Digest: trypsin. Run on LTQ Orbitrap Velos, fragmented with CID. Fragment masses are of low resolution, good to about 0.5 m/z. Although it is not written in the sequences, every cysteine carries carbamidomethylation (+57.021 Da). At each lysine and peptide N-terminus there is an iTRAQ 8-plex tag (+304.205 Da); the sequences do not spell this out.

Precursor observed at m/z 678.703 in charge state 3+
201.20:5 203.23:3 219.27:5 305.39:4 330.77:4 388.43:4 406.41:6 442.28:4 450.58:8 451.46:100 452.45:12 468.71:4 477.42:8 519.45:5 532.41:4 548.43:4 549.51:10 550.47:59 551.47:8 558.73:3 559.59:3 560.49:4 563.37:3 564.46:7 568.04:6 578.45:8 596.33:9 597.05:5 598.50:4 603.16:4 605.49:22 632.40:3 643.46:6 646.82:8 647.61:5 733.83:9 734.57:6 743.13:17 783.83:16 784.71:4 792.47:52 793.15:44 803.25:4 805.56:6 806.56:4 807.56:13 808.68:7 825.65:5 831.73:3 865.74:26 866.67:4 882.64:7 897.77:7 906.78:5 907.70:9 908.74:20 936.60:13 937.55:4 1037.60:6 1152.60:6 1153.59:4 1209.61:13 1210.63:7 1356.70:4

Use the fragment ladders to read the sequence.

From precursor m/z 678.703 and charge 3+, the neutral mass comes to 2033.087 Da.

y ions: C-terminus first, starting mass water plus a proton (19.018):
y1 451.46: +432.44 = K(+304.21)
y? 825.65: +374.19 = a stretch of undetermined residues
y? 882.64: +56.99 = G
From the final y ion to the whole peptide (MH+): 1151.45 = a stretch of undetermined residues

With a proton (1.007) as the starting point, the b ladder from the N-terminus reads:
b1 406.41: +405.40 = T with the terminal +304.21
b2 477.42: +71.01 = A
b3 578.45: +101.03 = T
b5 807.56: +229.11 = a gap that may be D + N, or Q + T (this step gives no order)
b6 936.60: +129.04 = E
b7 1037.60: +101.00 = T
b8 1152.60: +115.00 = D
b9 1209.61: +57.01 = G
b10 1356.70: +147.09 = F
From the final b ion to the whole peptide (MH+ minus water): 659.38 = a stretch of undetermined residues

The complement of y 451.46 lies 226.94 from b 1356.70: a gap that may be A + R, or L/I + N, or Q + V (this step gives no order)

Sequence with mass gaps: TAT<229.11>ETDGF<226.94>K.

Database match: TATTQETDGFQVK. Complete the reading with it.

- TQ: calculated 229.106, observed 229.11
- QV: calculated 227.127, observed 226.94
Its calculated mass is 2033.089 Da, and the precursor gives 2033.087.

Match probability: 99%
Identified fragments: y1 451.46, y4 825.65, y5 882.64, b1 406.41, b2 477.42, b3 578.45, b5 807.56, b6 936.60, b7 1037.60, b7 2+ 519.45, b8 1152.60, b9 1209.61, b10 1356.70, b11 2+ 743.13, b12 2+ 792.47, b3-H2O 560.49, b9-H2O 2+ 596.33, b11-H2O 2+ 733.83, y2 or a3 550.47, b9 2+ or y8-H2O 2+ 605.49, y1 isotope 452.45, b5 isotope 808.68, b6 isotope 937.55, b8 isotope 1153.59, b9 isotope 1210.63